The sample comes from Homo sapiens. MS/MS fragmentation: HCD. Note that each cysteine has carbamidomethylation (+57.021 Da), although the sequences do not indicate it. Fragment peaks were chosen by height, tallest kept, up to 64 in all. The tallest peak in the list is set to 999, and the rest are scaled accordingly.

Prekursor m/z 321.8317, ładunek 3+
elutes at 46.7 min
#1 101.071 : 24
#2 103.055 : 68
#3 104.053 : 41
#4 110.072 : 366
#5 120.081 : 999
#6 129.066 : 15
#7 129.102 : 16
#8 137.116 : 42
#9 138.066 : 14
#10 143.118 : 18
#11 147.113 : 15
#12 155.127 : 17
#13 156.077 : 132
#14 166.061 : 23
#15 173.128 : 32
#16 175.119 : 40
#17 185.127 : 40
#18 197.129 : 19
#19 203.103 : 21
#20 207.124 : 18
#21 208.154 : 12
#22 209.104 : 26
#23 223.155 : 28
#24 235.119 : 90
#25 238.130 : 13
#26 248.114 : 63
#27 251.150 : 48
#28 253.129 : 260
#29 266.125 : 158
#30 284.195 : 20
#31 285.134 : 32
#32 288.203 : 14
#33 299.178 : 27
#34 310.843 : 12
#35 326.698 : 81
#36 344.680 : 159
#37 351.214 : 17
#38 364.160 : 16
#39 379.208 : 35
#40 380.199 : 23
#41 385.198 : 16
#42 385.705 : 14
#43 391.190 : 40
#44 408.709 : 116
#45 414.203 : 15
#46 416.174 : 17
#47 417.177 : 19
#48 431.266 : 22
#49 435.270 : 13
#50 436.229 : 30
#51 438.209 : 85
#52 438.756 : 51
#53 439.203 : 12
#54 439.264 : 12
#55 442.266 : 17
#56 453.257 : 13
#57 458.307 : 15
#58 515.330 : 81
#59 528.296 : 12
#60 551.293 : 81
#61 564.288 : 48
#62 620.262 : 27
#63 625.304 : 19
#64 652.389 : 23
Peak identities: 101.071 (imm Q), 110.072 (imm H), 120.081 (imm F), 129.066 (int. GA), 138.066 (y1-18), 156.077 (y1), 209.104 (int. AH), 223.155 (int. HL-28), 235.119 (y2-18), 251.150 (int. HL), 253.129 (y2), 266.125 (int. GAH), 344.680 (y6^2), 364.160 (y3-17), 379.208 (int. GAHL), 380.199 (y7^2), 408.709 (y8^2), 436.229 (int. HLGQ), 438.209 (y4), 551.293 (y5)
Possible sequences:
  FGAHLGQPH [99%]
Monoisotopic mass: 962.4722 Da
Precursor mass error: +1.1 ppm
Taxon: Homo sapiens
Order taken from the database: G6-Q7